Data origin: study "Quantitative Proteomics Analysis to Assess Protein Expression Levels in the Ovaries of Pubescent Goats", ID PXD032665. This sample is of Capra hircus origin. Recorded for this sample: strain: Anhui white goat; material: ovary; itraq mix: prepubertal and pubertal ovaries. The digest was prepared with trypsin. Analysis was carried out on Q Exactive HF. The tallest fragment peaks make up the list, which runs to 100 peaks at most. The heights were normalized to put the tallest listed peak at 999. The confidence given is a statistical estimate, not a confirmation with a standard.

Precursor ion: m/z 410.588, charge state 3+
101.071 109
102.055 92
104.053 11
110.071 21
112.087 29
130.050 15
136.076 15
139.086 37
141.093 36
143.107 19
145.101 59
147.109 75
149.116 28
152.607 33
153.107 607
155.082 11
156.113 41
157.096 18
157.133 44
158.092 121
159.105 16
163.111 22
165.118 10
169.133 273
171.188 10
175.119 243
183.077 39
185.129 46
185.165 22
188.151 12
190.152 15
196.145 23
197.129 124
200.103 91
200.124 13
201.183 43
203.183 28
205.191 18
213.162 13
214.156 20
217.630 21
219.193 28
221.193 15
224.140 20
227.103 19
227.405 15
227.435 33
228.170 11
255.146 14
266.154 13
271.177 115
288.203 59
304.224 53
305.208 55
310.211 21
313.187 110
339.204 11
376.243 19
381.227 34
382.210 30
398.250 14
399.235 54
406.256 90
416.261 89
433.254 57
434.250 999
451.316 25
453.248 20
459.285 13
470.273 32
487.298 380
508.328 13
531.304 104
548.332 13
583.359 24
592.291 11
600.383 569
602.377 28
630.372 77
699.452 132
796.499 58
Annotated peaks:
y1 +R 175.12
y2 +L 288.20
y3 +Q 416.26
y4 +A 487.30
y5 +L 600.38
y6 +V 699.45
y7 +P 796.50
b1 +(itraq8)-E 434.25
b2 +P 531.30
b3 +V 630.37
y1-17 158.09
y2-17 271.18
y3-18 398.25
y3-17 399.24
y3-17^2 200.12
y4-17 470.27
y5-17 583.36
a1 406.26
a3 602.38
internal-LA-28 157.13
internal-PV-28 169.13
internal-LA 185.13
internal-PV 197.13
internal-AQ 200.10
internal-PVL 310.21
internal-LAQ 313.19
imm. Q 101.07
imm. E 102.06
imm. R-17 112.09
Best hit: (itraq8)-EPVLAQLR - high
PTMs: an iTRAQ 8-plex tag on the N-terminus
Elemental formula: C48[13C]7H96N15[15N]O15
Explained intensity: 69%
Bonds covered: 7 of 7
Species: Capra hircus